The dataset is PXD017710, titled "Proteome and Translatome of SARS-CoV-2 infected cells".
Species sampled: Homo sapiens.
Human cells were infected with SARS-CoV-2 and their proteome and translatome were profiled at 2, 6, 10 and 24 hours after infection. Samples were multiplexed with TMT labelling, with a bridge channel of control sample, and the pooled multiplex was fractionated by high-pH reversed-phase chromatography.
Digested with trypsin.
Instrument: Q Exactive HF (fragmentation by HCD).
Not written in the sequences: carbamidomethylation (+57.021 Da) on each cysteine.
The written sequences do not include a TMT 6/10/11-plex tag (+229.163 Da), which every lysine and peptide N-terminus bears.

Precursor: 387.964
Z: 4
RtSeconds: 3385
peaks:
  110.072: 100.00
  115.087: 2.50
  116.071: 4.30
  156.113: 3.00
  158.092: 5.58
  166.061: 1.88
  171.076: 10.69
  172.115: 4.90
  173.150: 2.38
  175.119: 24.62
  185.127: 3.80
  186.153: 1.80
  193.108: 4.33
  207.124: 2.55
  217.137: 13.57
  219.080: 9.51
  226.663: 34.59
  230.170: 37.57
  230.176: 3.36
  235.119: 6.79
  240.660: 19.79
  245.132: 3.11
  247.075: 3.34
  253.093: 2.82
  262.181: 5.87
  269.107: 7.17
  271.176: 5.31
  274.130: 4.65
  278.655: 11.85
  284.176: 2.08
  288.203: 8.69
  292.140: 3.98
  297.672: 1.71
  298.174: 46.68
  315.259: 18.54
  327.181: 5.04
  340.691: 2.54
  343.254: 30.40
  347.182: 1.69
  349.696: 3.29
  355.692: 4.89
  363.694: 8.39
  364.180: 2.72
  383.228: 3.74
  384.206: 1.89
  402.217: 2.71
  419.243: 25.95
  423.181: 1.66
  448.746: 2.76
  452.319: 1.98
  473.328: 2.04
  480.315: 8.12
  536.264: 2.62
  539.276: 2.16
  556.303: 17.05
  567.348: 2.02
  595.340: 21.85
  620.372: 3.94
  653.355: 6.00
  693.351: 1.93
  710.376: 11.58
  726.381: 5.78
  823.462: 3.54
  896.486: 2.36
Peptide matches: {"LHDMLGPHMLR": "99%"}
Molecular formula: C65[13C]4H114N19[15N]O16S2; Theoretical neutral mass: 1547.8268 Da; Intensity explained: 81%; Cleavages seen: 10 of 10; Protein: Chromodomain-helicase-DNA-binding protein 4 (CHD4, Q14839); Location: 946-956; Species: Homo sapiens; Precursor neutral mass: 1547.827 Da; Residues the ladder does not order: none
Fragment annotation: {"y1 +R": 175.119, "y2 +L": 288.203, "y3 +M": 419.243, "y4 +H": 556.303, "y4 2+": 278.655, "y5 +P": 653.355, "y5 2+": 327.181, "y6 +G": 710.376, "y6 2+": 355.692, "y7 +L": 823.462, "b1 +L": 343.254, "b2 +H": 480.315, "b2 2+": 240.660, "b3 +D": 595.340, "b3 2+": 298.174, "b4 +M": 726.381, "b4 2+": 363.694, "b6 +LG": 896.486, "b6 2+": 448.746, "y1-NH3": 158.092, "y2-NH3": 271.176, "y3-NH3": 402.217, "y4-NH3": 539.276, "y6-NH3": 693.351, "y6-NH3 2+": 347.182, "a1": 315.259, "a2": 452.319, "a3": 567.348, "int(PH-CO)": 207.124, "int(ML-CO)": 217.137, "int(DM-CO)": 219.080, "int(PH)": 235.119, "int(ML)": 245.132, "int(DM)": 247.075, "int(HD)": 253.093, "int(HM)": 269.107, "int(GPH)": 292.140, "int(GPHM)": 423.181, "immonium H": 110.072, "intact tag": 230.170}